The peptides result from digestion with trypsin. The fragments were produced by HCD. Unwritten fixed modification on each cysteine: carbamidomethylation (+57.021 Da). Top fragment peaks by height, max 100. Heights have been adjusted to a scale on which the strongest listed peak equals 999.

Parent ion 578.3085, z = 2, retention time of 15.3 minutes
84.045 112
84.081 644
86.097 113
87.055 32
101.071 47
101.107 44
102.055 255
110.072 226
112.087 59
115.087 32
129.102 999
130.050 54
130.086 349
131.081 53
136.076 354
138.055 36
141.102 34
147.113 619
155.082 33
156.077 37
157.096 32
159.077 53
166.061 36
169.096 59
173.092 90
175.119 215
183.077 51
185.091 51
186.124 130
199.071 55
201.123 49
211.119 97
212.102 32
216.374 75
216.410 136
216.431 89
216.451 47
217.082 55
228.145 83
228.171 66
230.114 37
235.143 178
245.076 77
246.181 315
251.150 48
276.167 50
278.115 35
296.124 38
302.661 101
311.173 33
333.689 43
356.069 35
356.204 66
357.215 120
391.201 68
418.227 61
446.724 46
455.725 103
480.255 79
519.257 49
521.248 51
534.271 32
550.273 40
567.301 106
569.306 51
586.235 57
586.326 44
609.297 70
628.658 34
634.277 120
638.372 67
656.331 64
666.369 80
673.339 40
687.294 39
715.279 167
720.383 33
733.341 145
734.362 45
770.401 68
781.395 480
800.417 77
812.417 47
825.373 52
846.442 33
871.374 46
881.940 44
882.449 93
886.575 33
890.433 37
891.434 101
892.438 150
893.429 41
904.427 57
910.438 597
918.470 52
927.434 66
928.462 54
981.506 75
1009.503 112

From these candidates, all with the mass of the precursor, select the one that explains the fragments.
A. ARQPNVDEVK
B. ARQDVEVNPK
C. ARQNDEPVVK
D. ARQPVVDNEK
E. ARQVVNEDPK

It is A, ARQPNVDEVK.

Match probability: 99%
Marked peaks: immonium E-H2O at 84.045; immonium K-NH3 at 84.081; immonium N at 87.055; immonium Q at 101.071; immonium K at 101.107; immonium E at 102.055; immonium R-NH3 at 112.087; y1-H2O at 129.102; y1-NH3 at 130.086; y1 at 147.113; b2-NH3 at 211.119; b2 at 228.145; y2-H2O at 228.171; y2 at 246.181; int(PNV) at 311.173; b6++ at 333.689; b3 at 356.204; y3-H2O at 357.215; b7++ at 391.201; b8++ at 455.725; y9-NH3++ at 534.271; b5-NH3 at 550.273; b5 at 567.301; p-H2O++ at 569.306; a6 at 638.372; b6 at 666.369; b7 at 781.395; y7 at 800.417; a8 at 882.449; b8 at 910.438; y8 at 928.462; a9 at 981.506; b9 at 1009.503